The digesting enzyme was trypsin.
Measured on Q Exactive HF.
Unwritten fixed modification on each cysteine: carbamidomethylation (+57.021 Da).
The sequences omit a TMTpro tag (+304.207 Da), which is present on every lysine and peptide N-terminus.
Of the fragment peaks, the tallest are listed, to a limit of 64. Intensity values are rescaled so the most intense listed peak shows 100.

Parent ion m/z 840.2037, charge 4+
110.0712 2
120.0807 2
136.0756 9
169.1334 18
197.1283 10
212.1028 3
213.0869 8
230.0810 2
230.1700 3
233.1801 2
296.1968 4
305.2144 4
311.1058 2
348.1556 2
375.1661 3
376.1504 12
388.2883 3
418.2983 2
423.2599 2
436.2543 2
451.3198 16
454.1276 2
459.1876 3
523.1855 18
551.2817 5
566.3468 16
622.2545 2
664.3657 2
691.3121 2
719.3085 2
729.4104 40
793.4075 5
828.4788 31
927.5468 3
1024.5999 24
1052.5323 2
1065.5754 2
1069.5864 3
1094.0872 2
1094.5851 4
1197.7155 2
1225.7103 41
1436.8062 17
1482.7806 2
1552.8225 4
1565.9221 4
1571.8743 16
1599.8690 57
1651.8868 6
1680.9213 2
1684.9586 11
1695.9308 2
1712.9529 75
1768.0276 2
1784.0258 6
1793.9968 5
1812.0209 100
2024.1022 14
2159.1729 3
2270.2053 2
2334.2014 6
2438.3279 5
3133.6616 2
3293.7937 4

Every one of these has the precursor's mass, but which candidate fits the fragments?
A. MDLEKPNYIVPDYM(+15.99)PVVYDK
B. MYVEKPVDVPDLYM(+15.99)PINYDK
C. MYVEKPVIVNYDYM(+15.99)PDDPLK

The answer is MDLEKPNYIVPDYM(+15.99)PVVYDK, option A.

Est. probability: 99%
Annotated peaks:
b10 1812.0209
b9 1712.9529
b8 1599.8690
b5 1225.7103
y3 729.4104
y4 828.4788
y6 1024.5999
int(PDYM(+15.99)) 523.1855
int(VP-CO) 169.1334
b7 1436.8062
y2 566.3468
y1 451.3198
a8 1571.8743
b12 2024.1022
int(PDY) 376.1504
a9 1684.9586
int(VP) 197.1283
imm(Y) 136.0756
int(PD) 213.0869
a10 1784.0258
b14 2334.2014
b10-H2O 1793.9968
b2 551.2817
b4 793.4075
int(PVV) 296.1968
b13²⁺ 13C 1094.5851
intact tag 305.2144
int(PNY) 375.1661
int(PN) 212.1028
y5 927.5468
b9-NH3 1695.9308
b13²⁺ 1094.0872
a5 1197.7155
int(PDYM(+15.99)PV) 719.3085
b3 664.3657
y10-CH4SO 1482.7806
b1 436.2543
int(YM(+15.99)) 311.1058
b14-CH4SO 2270.2053